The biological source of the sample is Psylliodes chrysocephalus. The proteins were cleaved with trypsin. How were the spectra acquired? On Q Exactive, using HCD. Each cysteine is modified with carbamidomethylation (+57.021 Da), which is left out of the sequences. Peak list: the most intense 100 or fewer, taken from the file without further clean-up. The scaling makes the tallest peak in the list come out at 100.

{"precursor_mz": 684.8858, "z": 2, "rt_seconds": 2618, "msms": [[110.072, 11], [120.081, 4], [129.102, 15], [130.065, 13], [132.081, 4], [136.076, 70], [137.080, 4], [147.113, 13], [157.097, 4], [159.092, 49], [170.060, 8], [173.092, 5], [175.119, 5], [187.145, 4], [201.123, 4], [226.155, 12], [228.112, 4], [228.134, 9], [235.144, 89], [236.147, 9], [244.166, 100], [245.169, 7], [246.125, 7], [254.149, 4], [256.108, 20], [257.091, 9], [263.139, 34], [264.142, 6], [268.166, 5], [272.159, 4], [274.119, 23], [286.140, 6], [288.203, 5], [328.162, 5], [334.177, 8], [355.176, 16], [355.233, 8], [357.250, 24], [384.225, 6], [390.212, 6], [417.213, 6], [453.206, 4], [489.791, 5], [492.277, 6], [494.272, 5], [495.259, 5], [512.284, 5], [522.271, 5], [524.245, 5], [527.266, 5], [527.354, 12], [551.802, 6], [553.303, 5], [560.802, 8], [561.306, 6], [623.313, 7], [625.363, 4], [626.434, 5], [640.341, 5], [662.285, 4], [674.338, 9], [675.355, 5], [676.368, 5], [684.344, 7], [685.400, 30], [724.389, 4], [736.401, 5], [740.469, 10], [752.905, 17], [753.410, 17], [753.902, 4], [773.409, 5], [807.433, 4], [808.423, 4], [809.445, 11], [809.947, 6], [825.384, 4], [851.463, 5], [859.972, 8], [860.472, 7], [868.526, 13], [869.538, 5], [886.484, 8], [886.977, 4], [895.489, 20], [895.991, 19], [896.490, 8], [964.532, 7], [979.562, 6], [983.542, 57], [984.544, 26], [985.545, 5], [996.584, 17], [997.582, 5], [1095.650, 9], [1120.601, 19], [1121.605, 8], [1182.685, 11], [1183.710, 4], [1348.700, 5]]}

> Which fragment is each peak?
y1 = 147.11, y2 = 244.17, y3 = 357.25, y5 = 527.35, y7 = 740.47, y8 = 868.53, y9 = 996.58, y10 = 1095.65, y11 = 1182.69, b2 = 274.12, y1-18 = 129.10, y2-18 = 226.16, y9-17 = 979.56, b2-18 = 256.11, b3-18 = 355.18, b7-17 = 825.38, a2 = 246.13, parent-17(2+) = 676.37, int NVAV = 384.23, imm(W) = 159.09, y2+i = 245.17, y9+i = 997.58

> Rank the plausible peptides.
WSVQQNVAVIPK
ID confidence: very strong, 99%

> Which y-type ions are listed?
y1, y2, y3, y5, y7, y8, y9, y10 and y11.

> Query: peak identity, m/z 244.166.
m/z 244.166, ion y2, the last 2 residues (PK), charge 1+.

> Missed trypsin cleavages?
No site was missed.

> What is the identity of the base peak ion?
Peak at m/z 244.166, assigned y2: the last 2 residues (PK), charge 1+.